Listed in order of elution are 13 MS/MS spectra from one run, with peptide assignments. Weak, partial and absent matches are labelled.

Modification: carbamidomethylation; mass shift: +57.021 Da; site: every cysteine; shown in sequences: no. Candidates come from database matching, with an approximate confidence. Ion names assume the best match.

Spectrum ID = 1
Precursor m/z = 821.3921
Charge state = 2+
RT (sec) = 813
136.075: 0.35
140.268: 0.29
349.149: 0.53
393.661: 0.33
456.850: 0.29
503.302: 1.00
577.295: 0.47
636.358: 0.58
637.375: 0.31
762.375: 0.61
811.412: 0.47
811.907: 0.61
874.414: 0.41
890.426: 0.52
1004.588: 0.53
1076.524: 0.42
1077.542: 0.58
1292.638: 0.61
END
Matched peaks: none made
Peptide: no confident match

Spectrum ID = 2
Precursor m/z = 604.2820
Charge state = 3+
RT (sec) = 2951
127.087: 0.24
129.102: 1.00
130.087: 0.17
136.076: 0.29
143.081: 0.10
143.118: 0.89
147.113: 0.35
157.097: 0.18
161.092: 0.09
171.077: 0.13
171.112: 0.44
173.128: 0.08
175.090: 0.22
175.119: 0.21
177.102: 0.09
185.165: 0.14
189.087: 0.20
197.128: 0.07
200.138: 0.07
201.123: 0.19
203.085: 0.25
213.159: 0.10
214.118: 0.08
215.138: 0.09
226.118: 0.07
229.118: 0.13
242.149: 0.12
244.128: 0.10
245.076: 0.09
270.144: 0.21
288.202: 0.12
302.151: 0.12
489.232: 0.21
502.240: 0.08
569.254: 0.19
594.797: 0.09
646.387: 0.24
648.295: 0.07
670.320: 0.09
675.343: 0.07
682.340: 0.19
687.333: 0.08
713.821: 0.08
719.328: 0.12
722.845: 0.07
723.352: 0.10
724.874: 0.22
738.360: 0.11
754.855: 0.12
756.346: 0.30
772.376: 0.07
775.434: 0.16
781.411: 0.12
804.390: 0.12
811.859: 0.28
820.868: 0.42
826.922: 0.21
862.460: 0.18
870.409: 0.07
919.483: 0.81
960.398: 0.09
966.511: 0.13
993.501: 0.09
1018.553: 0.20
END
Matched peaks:
- 136.076: immonium Y
- 203.085: b2
- 175.090: a2
- 175.119: y1
- 754.855: y13++
- 804.390: y14++
- 719.328: y12++
- 302.151: b3
- 738.360: y6
- 687.333: y12-CH4SO++
- 502.240: y8++
- 648.295: y10++
Peptide: AMVAAAYEHQGPVYM(+15.99)R isolated at M+1
Certainty: 70%
Next best: something unlisted [30%]

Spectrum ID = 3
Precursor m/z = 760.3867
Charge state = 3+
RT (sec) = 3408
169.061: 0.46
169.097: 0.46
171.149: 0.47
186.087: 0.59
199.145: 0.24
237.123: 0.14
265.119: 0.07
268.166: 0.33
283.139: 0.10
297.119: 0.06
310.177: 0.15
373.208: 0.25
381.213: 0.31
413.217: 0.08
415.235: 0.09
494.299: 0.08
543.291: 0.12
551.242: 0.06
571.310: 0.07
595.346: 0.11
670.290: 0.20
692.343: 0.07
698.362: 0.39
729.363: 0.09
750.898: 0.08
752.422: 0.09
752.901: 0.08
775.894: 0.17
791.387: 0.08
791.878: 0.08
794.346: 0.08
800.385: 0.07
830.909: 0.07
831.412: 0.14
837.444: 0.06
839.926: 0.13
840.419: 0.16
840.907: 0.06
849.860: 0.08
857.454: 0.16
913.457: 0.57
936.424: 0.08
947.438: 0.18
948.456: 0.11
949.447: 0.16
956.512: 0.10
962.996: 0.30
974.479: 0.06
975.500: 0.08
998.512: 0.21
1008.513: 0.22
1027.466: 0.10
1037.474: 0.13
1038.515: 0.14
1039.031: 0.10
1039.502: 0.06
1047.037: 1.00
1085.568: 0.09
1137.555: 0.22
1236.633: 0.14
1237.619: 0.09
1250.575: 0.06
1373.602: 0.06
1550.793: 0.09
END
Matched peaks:
- 998.512: y18-NH3++
- 857.454: b7
- 237.123: a2
- 1037.474: y9
- 936.424: y8
- 265.119: b2
- 571.310: b10++
- 1250.575: y11
Peptide: TYLKDVHAVNVTDNQSSVMR isolated at M+2
Certainty: 75%
Next best: something unlisted [25%]

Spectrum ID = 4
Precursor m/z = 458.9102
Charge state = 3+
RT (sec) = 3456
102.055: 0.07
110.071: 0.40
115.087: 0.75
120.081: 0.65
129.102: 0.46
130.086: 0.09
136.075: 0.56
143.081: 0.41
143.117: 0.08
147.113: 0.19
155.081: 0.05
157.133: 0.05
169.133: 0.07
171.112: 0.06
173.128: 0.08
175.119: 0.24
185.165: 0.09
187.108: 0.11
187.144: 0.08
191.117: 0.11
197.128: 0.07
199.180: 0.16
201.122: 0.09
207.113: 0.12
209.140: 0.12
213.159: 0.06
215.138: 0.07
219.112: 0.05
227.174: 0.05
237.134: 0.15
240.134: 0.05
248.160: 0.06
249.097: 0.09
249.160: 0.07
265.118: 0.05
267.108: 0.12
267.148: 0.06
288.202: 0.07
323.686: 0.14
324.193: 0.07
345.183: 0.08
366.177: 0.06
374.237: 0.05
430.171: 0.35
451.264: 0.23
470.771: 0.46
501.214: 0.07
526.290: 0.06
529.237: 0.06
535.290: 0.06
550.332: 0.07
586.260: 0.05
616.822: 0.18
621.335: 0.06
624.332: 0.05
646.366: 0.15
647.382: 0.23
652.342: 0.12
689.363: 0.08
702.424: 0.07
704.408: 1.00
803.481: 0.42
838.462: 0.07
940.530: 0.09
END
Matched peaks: none made
Peptide: no peptide assigned

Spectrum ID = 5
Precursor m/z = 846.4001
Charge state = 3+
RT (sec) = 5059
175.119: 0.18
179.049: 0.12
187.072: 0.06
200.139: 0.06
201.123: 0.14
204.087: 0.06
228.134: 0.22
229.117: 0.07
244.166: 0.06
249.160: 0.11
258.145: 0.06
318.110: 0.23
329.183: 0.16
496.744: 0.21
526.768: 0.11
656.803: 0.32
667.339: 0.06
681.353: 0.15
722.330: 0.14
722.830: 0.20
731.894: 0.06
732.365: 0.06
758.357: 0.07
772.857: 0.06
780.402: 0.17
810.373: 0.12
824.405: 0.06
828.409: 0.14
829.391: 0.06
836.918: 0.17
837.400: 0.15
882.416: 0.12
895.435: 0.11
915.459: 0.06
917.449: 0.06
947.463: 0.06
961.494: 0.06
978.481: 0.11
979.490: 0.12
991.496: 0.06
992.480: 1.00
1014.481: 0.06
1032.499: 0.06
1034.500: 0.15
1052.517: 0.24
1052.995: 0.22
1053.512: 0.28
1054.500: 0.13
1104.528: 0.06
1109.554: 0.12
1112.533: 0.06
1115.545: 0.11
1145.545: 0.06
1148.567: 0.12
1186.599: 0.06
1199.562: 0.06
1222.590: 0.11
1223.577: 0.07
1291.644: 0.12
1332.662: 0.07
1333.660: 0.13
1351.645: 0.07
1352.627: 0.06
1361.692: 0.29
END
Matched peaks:
- 992.480: y9
- 656.803: b12++
- 1053.512: b10 isotope
- 1052.517: b10
- 318.110: b3
- 496.744: y9++
- 722.830: b13++ isotope
- 175.119: y1
- 780.402: y7
- 1034.500: b10-H2O
- 722.330: b13++
- 810.373: y14++
- 526.768: b10++
- 1222.590: y11
- 895.435: y8
- 1223.577: y22-NH3++
- 1351.645: y12
- 915.459: b9
- 187.072: b2
Peptide: ADMLGADKIHMEMVPDFSGKGER isolated at M+3
Certainty: 99%
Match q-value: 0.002
Order taken from the database: A1-D2, L4-I9, F17-E22

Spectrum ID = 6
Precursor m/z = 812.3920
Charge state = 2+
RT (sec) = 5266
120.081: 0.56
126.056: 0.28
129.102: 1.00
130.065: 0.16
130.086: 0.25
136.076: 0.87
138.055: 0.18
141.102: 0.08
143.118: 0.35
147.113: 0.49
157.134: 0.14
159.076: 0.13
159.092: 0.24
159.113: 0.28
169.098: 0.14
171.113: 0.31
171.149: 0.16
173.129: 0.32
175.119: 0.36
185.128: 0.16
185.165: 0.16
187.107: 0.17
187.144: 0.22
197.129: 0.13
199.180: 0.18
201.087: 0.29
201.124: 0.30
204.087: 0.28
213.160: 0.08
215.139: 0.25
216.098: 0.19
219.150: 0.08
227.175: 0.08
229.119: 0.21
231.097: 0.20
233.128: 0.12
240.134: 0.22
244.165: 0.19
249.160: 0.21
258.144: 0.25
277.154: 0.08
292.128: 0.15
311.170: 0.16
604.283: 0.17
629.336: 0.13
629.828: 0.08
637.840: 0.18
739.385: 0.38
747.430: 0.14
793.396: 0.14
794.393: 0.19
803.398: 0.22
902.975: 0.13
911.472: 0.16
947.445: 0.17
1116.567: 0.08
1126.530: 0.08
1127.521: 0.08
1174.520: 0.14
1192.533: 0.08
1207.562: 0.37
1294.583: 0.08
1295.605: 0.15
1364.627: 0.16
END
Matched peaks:
- 129.102: y1-H2O
- 136.076: immonium Y
- 147.113: y1
- 1207.562: y10
- 143.118: a2
- 171.113: b2
- 258.144: b3
- 130.086: y1-NH3
- 159.092: immonium W
- 240.134: b3-H2O
- 604.283: y10++
- 947.445: y8
- 311.170: b4-H2O
- 1294.583: y11
Peptide: AVSASPYGEWDALEK isolated at M+1
Certainty: 85%
Next best: something unlisted [15%]
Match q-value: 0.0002
Order taken from the database: A1-V2, P6-Y7, G8-E14

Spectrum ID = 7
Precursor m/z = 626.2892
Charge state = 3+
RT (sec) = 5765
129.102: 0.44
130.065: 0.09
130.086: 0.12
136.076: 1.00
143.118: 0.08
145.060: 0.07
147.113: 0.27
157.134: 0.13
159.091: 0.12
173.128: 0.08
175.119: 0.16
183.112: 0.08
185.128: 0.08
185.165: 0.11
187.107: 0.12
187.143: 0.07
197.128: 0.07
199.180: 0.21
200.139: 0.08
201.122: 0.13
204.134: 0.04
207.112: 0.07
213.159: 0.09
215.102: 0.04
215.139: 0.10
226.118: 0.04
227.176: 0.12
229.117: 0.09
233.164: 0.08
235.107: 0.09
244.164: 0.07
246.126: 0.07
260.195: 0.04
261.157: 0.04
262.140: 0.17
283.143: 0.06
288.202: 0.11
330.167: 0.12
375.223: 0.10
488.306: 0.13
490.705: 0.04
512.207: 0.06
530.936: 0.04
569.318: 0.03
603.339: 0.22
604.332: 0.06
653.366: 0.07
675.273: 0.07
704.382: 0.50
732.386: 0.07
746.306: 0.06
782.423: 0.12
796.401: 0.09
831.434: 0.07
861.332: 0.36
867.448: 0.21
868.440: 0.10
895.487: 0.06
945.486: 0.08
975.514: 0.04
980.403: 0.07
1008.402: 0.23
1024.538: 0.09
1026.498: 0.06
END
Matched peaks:
- 136.076: immonium Y
- 704.382: y6
- 129.102: y1-H2O
- 861.332: b8
- 147.113: y1
- 1008.402: b9
- 603.339: y5
- 199.180: int LL-CO
- 867.448: y7
- 262.140: y2
- 201.122: int DL-CO
- 488.306: y4
- 130.086: y1-NH3
- 227.176: int LL
- 330.167: int TDL
- 375.223: y3
- 229.117: int DL
- 235.107: int YA
- 145.060: b2
- 675.273: b6
- 207.112: int YA-CO
- 980.403: a9
- 746.306: b7
- 512.207: b5
Peptide: SGETHYADFYTDLLDK isolated at M+2
Certainty: 99%
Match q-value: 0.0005
Order taken from the database: S1-G2, E3-H5

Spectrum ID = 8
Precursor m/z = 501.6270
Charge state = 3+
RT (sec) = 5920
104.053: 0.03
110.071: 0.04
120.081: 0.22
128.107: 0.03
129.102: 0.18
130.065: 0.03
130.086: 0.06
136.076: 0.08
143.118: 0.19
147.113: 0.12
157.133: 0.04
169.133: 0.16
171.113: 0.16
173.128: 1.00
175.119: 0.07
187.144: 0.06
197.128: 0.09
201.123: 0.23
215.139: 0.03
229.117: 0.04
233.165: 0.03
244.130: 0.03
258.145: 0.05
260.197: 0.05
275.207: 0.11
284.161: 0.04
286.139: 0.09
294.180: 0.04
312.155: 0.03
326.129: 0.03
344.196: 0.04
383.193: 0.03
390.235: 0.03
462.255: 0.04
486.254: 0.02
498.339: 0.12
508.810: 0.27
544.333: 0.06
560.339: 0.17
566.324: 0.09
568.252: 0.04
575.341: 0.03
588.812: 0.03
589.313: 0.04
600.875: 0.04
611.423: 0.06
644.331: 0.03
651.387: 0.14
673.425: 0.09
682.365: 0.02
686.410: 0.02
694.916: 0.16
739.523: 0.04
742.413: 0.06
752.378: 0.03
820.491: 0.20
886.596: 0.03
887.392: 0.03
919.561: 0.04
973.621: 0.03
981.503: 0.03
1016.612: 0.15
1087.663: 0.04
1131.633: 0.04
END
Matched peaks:
- 120.081: immonium F
- 820.491: y7
- 129.102: y1-H2O
- 560.339: y5
- 147.113: y1
- 275.207: y2
- 673.425: y6
- 130.086: y1-NH3
- 157.133: a2
- 390.235: y3
Peptide: ALGLEPTFLGIDKK isolated at M+1
Certainty: 90%
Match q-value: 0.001
Order taken from the database: A1-T7, G10-I11

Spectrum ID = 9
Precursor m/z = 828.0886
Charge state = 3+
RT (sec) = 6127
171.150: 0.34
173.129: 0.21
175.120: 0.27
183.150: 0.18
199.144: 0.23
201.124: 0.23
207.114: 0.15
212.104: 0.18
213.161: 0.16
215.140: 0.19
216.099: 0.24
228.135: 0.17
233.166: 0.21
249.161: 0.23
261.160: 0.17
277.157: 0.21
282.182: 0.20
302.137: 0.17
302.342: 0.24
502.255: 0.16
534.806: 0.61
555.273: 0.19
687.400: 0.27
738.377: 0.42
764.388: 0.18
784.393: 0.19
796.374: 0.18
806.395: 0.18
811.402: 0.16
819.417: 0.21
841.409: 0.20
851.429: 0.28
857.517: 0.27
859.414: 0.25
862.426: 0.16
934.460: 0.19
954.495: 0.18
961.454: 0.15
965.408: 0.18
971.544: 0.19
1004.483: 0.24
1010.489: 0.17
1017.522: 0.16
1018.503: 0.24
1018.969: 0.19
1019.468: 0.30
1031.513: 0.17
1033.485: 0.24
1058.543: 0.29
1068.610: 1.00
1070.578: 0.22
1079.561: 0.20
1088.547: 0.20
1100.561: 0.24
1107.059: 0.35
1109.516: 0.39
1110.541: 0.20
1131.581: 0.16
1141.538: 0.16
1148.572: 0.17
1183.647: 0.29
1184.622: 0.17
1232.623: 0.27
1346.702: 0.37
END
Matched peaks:
- 1068.610: y10
- 534.806: y10++
- 1346.702: y12
- 171.150: a2
- 1183.647: y11
- 687.400: y6
- 857.517: y8
- 859.414: b9
- 1033.485: y19-NH3++
- 1004.483: b10-H2O
- 199.144: b2
- 173.129: y3++
- 841.409: b9-H2O
- 282.182: b3-H2O
- 784.393: b8-H2O
- 971.544: y9
- 302.137: int VSD
Peptide: VVTVSDSNGYIYDPNGINVEVVK isolated at M+1
Certainty: 90%
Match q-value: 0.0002
Order taken from the database: T3-G9, Y10-I11, G16-I17, N18-E20, V21-K23

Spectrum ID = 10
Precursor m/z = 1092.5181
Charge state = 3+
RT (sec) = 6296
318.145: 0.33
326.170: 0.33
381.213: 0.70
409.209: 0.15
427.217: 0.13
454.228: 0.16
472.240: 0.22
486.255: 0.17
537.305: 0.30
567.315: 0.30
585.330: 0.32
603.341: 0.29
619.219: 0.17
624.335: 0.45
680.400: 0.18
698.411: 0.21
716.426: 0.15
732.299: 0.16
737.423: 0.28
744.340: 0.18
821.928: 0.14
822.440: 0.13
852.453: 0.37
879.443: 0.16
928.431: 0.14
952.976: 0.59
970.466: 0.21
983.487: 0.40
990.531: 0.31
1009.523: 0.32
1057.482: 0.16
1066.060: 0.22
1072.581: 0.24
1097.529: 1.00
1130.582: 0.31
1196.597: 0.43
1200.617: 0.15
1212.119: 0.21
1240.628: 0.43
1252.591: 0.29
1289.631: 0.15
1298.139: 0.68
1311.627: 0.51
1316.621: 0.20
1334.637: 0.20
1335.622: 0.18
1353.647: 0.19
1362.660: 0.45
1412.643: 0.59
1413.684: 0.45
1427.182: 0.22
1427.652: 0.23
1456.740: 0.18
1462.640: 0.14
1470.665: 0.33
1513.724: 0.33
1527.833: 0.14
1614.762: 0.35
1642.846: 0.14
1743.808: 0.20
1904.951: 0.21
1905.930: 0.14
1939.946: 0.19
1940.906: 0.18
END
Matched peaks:
- 1298.139: y22++
- 952.976: y16++
- 1362.660: y23++
- 1240.628: y21++
- 318.145: b3-H2O
- 1009.523: y17++
- 1130.582: y19++
- 1072.581: y9
- 1427.182: y24++
- 1066.060: y18++
- 1904.951: y16
- 1212.119: y20++
- 1353.647: y23-H2O++
- 879.443: y15++
- 1289.631: y22-NH3++
- 1527.833: y13
- 1642.846: y14
- 821.928: y14++
Peptide: STFSEEN(+0.98)GYELIFDDAQQKQENQLTAIR
Certainty: 90%
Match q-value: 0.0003
Order taken from the database: S1-S4, A16-K19, Q20-R28

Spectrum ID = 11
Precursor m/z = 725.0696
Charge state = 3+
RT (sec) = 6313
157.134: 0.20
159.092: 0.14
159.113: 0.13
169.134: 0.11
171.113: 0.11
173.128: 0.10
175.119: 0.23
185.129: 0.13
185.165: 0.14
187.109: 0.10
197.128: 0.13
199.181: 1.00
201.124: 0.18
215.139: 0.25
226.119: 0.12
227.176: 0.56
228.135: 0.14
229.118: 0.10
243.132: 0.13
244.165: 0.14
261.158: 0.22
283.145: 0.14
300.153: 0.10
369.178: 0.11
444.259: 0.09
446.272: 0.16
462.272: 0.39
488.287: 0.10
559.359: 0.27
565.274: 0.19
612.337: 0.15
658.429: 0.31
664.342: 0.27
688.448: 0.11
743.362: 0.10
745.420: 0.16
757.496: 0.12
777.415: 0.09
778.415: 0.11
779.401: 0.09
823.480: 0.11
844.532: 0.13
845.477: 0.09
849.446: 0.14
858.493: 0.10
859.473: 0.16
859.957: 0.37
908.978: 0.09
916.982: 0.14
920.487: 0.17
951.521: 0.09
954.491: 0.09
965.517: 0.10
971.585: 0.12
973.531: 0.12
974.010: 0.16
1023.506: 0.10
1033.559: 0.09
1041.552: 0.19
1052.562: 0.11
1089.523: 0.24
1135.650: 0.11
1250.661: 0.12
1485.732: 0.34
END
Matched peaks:
- 199.181: a2
- 227.176: b2
- 859.957: y16++
- 658.429: y6
- 559.359: y5
- 175.119: y1
- 446.272: y4
- 916.982: y17++
- 844.532: y8
- 1250.661: y12
- 973.531: y18++
- 757.496: y7
- 778.415: b7-NH3 isotope
- 1135.650: y11
- 777.415: b7-NH3
Peptide: ILLNPQDKDGSFSVVITGLR isolated at M+1
Certainty: 80%
Next best: ILLN(+0.98)PQDKDGSFSVVITGLR [5%]

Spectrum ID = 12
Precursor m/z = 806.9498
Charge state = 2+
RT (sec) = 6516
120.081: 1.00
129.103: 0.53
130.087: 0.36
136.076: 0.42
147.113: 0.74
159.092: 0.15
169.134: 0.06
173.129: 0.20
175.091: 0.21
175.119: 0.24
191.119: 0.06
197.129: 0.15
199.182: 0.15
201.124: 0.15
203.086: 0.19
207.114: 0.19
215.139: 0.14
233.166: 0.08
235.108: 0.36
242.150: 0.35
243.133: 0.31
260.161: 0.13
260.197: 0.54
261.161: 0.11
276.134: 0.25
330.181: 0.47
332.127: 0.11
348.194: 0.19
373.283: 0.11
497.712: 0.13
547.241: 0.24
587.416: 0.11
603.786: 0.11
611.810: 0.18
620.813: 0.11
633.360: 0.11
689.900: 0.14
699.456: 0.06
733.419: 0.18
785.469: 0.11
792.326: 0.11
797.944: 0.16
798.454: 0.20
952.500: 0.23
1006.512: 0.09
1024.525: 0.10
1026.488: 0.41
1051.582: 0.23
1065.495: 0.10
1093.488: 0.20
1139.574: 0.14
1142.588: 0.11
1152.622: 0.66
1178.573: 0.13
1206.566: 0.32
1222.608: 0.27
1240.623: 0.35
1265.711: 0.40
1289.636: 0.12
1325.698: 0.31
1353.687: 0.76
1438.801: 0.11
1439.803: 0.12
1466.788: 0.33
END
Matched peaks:
- 120.081: immonium F
- 1353.687: b12
- 147.113: y1
- 1152.622: y10
- 260.197: y2
- 129.103: y1-H2O
- 330.181: b3-H2O
- 1026.488: b9
- 1265.711: y11
- 130.087: y1-NH3
- 235.108: b2
- 1240.623: b11
- 1466.788: b13
- 1222.608: b11-H2O
- 1051.582: y9
- 952.500: y8
- 173.129: int SI-CO
- 348.194: b3
- 207.114: a2
- 733.419: y13++
- 797.944: prec-H2O++
- 201.124: int SI
- 197.129: int LT-H2O
- 689.900: y12++
- 215.139: int LT
- 1139.574: b10
- 1439.803: a13 isotope
- 1438.801: a13
- 633.360: y11++
- 373.283: y3
- 587.416: y5
Peptide: FSILTVNNDITLLK + a sodium ion in place of a proton (+21.982 Da) (site open)
Certainty: 90%

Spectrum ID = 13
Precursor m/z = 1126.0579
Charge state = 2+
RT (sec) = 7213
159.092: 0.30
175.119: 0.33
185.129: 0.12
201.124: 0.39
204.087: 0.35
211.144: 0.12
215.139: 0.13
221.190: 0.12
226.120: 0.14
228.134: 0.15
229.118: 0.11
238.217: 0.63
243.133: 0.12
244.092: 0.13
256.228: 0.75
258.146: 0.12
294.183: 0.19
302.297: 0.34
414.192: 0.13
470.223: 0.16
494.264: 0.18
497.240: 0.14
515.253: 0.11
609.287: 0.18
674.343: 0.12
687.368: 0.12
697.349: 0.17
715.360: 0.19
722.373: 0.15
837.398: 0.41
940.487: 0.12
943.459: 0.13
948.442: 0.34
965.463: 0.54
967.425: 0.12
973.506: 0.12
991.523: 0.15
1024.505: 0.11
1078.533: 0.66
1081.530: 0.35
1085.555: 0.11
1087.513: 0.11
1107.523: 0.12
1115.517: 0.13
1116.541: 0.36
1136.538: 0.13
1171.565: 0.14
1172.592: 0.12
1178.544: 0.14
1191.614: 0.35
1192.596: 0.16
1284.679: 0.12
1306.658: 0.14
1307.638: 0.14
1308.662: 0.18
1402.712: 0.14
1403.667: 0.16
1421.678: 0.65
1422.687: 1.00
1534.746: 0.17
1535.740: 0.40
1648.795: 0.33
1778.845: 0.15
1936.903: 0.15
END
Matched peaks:
- 1422.687: y12 isotope
- 1078.533: y9
- 1421.678: y12
- 965.463: y8
- 837.398: y7
- 1535.740: y13 isotope
- 201.124: b2
- 1116.541: prec-NH3++
- 1191.614: y10
- 948.442: y8-NH3
- 1648.795: y14
- 294.183: y2
- 715.360: b7
- 494.264: y4
- 609.287: y5
- 697.349: b7-H2O
- 1534.746: y13
- 1403.667: y12-H2O
- 722.373: y6
- 228.134: int NI
- 1306.658: y11
- 1171.565: b11
- 943.459: b9
- 244.092: int EN
- 1284.679: b12
- 258.146: int SIG
- 687.368: a7
- 229.118: int ID
Peptide: LSIGTENIDDIIQDLDEAFK isolated at M+2
Certainty: 85%
Next best: something unlisted [15%]
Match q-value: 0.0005
Order taken from the database: L1-S2, I3-E6, E17-A18, F19-K20

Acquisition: Proteins were cut into peptides with trypsin.